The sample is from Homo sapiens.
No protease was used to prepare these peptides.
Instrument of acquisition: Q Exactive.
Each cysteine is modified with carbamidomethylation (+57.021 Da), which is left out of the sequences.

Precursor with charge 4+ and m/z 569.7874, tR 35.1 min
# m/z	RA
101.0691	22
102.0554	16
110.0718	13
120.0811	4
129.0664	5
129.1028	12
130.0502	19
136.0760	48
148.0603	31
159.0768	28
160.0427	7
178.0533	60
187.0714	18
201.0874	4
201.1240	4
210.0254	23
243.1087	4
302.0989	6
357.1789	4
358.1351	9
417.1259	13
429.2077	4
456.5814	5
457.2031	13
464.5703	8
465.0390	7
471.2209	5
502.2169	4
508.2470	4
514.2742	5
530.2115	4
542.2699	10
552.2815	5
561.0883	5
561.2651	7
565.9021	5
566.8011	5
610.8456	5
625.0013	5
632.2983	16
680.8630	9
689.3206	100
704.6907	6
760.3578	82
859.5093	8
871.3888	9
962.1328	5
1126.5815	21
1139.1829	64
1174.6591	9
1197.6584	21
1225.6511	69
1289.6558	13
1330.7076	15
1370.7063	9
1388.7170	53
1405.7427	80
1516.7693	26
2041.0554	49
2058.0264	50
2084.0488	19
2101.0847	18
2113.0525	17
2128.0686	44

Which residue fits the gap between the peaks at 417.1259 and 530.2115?
That is a gap of 113.0856, so it matches leucine or isoleucine (L/I) (residue mass 113.0841).

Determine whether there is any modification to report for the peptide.
Modifications to report: none.

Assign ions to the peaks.
imm(E) at 102.06; internal-AG at 129.07; y(1)-H2O at 130.05; imm(Y) at 136.08; y(1) at 148.06; a(2) at 159.08; b(2) at 187.07; y(2)-H2O at 201.09; b(3) at 302.10; internal-DLQ at 357.18; b(4) at 417.13; a(5) at 502.22; b(5) at 530.21; y(5) at 561.27; y(6) at 632.30; y(7) at 689.32; y(8) at 760.36; y(9)-NH3 at 871.39; b(10) at 1126.58; a(11) at 1197.66; b(11) at 1225.65; b(12)-H2O at 1370.71; b(12) at 1388.72; b(13) at 1516.77; b(19) at 2058.03

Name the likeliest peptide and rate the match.
DADDLQKRLAVYQAGAREGAE 99%

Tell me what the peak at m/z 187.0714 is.
m/z 187.0714 represents b(2), namely the first 2 residues (DA), charge 1+.